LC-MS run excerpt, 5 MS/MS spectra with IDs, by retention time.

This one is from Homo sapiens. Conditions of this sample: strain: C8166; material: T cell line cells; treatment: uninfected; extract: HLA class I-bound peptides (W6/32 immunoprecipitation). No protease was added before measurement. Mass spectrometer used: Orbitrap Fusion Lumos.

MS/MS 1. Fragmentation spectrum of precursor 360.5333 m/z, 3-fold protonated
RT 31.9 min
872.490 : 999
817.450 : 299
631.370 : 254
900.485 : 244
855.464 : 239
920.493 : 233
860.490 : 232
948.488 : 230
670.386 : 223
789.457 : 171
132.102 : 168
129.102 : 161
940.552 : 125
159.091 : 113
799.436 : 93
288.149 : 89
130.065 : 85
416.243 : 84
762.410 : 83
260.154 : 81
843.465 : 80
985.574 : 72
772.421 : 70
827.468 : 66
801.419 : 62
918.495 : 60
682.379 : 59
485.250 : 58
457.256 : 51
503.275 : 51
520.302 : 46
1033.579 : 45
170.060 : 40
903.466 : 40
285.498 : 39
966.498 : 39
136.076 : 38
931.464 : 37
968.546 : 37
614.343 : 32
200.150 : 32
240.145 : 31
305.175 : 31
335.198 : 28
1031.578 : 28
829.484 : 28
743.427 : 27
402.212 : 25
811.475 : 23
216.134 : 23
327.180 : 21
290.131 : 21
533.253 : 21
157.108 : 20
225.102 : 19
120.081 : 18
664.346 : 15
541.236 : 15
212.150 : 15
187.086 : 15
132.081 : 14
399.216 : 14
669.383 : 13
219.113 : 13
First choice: RMKSKWML
Estimated probability: 99%
Alternatives: n/a
Calculated mass: 1078.5780 Da
Source protein: Cytoplasmic 60S subunit biogenesis factor ZNF622 (ZNF622, Q969S3)
Order not fixed by the main ion series: R1-M2
Peak identities: y1 at 132.10 | immonium W at 159.09 | a2 at 260.15 | b2 at 288.15 | b3-NH3 at 399.22 | int. SKW at 402.21 | b3 at 416.24 | b4 at 503.28 | int. SKWM at 533.25 | b5-NH3 at 614.34 | b5 at 631.37 | y5 at 664.35 | a6 at 789.46 | b6-H2O at 799.44 | b6 at 817.45 | a7 at 920.49 | b7-NH3 at 931.46 | b7 at 948.49

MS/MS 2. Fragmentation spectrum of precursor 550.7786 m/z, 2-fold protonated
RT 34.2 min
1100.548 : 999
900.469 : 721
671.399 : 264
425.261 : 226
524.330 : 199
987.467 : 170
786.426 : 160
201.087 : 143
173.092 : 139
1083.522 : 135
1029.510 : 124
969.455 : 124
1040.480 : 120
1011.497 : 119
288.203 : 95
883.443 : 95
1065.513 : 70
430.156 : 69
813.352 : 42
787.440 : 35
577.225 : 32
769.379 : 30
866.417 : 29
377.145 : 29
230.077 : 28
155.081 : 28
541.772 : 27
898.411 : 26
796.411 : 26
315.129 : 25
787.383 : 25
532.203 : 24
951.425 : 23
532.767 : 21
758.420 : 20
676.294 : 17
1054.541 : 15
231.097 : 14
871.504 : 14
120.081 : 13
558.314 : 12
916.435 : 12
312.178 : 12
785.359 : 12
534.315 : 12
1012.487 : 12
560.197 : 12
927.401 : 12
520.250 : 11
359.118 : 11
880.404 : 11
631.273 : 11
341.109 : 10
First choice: AENDFVHRI
Estimated probability: 99%
Alternatives: n/a
Calculated mass: 1099.5411 Da
Source protein: R3H and coiled-coil domain-containing protein 1 (R3HCC1, Q9Y3T6)
Order not fixed by the main ion series: none
Peak identities: immonium F at 120.08 | a2 at 173.09 | b2 at 201.09 | int. ND at 230.08 | y2 at 288.20 | b3 at 315.13 | int. END-H2O at 341.11 | int. END at 359.12 | int. NDF at 377.15 | y3 at 425.26 | b4 at 430.16 | y4 at 524.33 | precursor-H2O²⁺ at 541.77 | b5-NH3 at 560.20 | b5 at 577.23 | y5 at 671.40 | b6 at 676.29 | a7 at 785.36 | y6 at 786.43 | b7 at 813.35 | y7-NH3 at 883.44 | y7 at 900.47 | b8 at 969.46 | y8-H2O at 1011.50 | y8-NH3 at 1012.49 | y8 at 1029.51 | precursor at 1100.55

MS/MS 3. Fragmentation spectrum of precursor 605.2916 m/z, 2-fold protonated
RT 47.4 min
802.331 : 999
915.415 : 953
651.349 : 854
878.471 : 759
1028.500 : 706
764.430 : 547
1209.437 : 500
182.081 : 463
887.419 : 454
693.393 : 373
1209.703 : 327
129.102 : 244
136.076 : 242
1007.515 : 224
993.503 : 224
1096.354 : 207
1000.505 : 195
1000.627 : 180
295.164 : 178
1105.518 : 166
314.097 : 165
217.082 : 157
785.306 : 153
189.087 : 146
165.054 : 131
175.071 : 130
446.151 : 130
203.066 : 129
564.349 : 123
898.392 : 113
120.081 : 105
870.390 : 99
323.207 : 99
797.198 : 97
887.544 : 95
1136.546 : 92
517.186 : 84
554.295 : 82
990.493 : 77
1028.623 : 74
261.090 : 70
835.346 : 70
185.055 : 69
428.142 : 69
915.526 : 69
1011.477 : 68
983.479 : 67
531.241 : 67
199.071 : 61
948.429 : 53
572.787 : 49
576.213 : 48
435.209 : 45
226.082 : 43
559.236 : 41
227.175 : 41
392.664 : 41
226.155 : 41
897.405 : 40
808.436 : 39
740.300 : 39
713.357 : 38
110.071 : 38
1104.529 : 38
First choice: DSENAERILY
Estimated probability: 99%
Alternatives: n/a
Calculated mass: 1208.5673 Da
Source protein: Inositol 1,4,5-trisphosphate-gated calcium channel ITPR1 (ITPR1, Q14643)
Order not fixed by the main ion series: D1-S2
Peak identities: immonium Y at 136.08 | a2 at 175.07 | y1 at 182.08 | b2-H2O at 185.06 | int. SE-CO at 189.09 | int. SE-H2O at 199.07 | b2 at 203.07 | int. SE at 217.08 | int. IL at 227.18 | y2 at 295.16 | b3-H2O at 314.10 | b7-H2O²⁺ at 392.66 | b4-H2O at 428.14 | b4 at 446.15 | b5 at 517.19 | y4 at 564.35 | y5 at 693.39 | y6 at 764.43 | b7-NH3 at 785.31 | b7 at 802.33 | y7 at 878.47 | a8 at 887.42 | b8-H2O at 897.41 | b8-NH3 at 898.39 | b8 at 915.42 | y8-NH3 at 990.49 | a9 at 1000.51 | y8 at 1007.52 | b9-NH3 at 1011.48 | b9 at 1028.50

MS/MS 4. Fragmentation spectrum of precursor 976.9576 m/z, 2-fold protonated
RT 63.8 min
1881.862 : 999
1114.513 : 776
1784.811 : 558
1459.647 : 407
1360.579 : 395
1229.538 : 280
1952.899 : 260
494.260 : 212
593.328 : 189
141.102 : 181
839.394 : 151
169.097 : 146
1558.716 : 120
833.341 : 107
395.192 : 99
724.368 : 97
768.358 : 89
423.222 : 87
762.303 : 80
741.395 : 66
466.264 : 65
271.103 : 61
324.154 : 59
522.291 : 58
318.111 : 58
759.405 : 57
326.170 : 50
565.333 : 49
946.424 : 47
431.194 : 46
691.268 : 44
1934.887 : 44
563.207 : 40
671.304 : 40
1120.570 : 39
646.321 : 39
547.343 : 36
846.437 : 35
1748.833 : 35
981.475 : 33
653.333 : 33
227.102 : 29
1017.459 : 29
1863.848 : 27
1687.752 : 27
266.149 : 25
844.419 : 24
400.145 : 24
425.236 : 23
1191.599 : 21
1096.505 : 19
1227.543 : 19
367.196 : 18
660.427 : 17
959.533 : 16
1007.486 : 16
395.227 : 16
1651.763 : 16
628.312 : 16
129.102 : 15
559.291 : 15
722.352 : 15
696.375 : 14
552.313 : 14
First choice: APPEVVMDPALAAQYEHD
Estimated probability: 99%
Alternatives: n/a
Calculated mass: 1951.8986 Da
Source protein: GTP-binding nuclear protein Ran (RAN, P62826)
Order not fixed by the main ion series: H17-D18
Peak identities: a2 at 141.10 | b2 at 169.10 | int. PE at 227.10 | b3 at 266.15 | y2 at 271.10 | int. PPE at 324.15 | int. PEV at 326.17 | a4 at 367.20 | b4 at 395.19 | y3 at 400.15 | int. PPEV at 423.22 | int. PEVV at 425.24 | a5 at 466.26 | b5 at 494.26 | int. PPEVV at 522.29 | int. PALAAQ at 552.31 | y4 at 563.21 | a6 at 565.33 | b6 at 593.33 | int. PPEVVM at 653.33 | int. PEVVMD at 671.30 | y5 at 691.27 | a7 at 696.38 | b7 at 724.37 | y6 at 762.30 | y7 at 833.34 | b8 at 839.39 | y8 at 946.42 | b10 at 1007.49 | y9 at 1017.46 | y10-H2O at 1096.51 | y10 at 1114.51 | b11 at 1120.57 | b12 at 1191.60 | y11 at 1229.54 | y12 at 1360.58 | y13 at 1459.65 | y14 at 1558.72 | y15 at 1687.75 | y16 at 1784.81 | y17-H2O at 1863.85 | y17 at 1881.86 | precursor at 1952.90

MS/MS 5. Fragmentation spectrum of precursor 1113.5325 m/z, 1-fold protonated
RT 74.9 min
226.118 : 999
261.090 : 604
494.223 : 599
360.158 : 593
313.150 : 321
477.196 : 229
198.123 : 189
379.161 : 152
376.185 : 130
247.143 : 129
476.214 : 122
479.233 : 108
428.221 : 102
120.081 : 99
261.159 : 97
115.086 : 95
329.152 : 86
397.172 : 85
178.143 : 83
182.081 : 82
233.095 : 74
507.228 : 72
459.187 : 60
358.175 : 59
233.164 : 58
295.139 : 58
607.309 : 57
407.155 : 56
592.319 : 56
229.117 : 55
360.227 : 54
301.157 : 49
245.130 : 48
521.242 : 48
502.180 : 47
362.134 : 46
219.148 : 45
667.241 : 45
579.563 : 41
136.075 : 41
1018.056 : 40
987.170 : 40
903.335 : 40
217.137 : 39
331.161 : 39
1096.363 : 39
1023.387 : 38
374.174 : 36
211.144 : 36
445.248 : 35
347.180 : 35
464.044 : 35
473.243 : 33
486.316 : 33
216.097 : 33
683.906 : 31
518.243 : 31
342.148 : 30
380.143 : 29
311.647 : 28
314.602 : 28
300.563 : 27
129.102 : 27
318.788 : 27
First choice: MEVFLPQSY
Estimated probability: 99%
Alternatives: n/a
Calculated mass: 1112.5212 Da
Source protein: Centrosomal protein of 120 kDa (CEP120, Q8N960)
Order not fixed by the main ion series: M1-E2, Q7-S8
Peak identities: immonium F at 120.08 | immonium Y at 136.08 | y1 at 182.08 | a2 at 233.10 | b2 at 261.09 | int. PQS-H2O at 295.14 | int. PQS at 313.15 | int. EVF-H2O at 358.18 | b3 at 360.16 | int. VFL at 360.23 | int. EVF at 376.19 | y3-H2O at 379.16 | y3 at 397.17 | y4-H2O at 476.21 | y4-NH3 at 477.20 | a4 at 479.23 | y4 at 494.22 | b4 at 507.23 | y5 at 607.31